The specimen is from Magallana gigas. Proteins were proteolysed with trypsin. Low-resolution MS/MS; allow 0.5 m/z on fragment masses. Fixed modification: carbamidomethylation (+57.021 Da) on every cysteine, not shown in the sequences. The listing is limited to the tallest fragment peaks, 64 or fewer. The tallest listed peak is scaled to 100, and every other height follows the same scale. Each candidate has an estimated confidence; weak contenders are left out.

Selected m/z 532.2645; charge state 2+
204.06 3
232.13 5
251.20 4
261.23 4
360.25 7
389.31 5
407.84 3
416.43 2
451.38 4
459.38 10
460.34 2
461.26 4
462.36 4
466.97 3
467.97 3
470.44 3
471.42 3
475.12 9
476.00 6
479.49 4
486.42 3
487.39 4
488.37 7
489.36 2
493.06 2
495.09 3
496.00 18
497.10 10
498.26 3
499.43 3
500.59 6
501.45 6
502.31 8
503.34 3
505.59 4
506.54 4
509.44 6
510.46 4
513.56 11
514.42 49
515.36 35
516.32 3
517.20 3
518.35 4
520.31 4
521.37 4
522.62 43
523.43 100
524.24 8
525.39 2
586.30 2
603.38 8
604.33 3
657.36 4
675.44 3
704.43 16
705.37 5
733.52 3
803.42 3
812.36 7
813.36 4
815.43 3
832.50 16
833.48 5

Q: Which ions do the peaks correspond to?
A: {"y(2)+ +NK": 261.23, "y(3)+ +Q": 389.31, "y(4)+ +L": 502.31, "y(5)+ +T": 603.38, "y(6)+ +T": 704.43, "y(7)+ +Q": 832.50, "b(2)+ +CA": 232.13, "b(3)+ +Q": 360.25, "b(4)+ +T": 461.26, "b(6)+ +TL": 675.44, "b(7)+ +Q": 803.42, "y(7)-NH3+": 815.43, "b(6)-H2O+": 657.36, "a(2)+": 204.06, "precursor-H2O++": 523.43, "y(4)+ 13C": 503.34, "y(5)+ 13C": 604.33, "y(6)+ 13C": 705.37, "y(7)+ 13C": 833.48}

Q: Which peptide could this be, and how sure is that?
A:
1. CAQTTLQNK - very high

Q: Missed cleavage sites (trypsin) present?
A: No missed cleavages.

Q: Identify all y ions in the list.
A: y2, y3, y4, y5, y6 and y7.

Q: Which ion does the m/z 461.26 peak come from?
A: The m/z 461.26 peak is b(4)+, meaning the first 4 residues (CAQT), charge 1+.

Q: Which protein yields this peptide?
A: DNA helicase (A0A8W8NM60), residues 76 to 84; number of other genes with the same peptide: 3.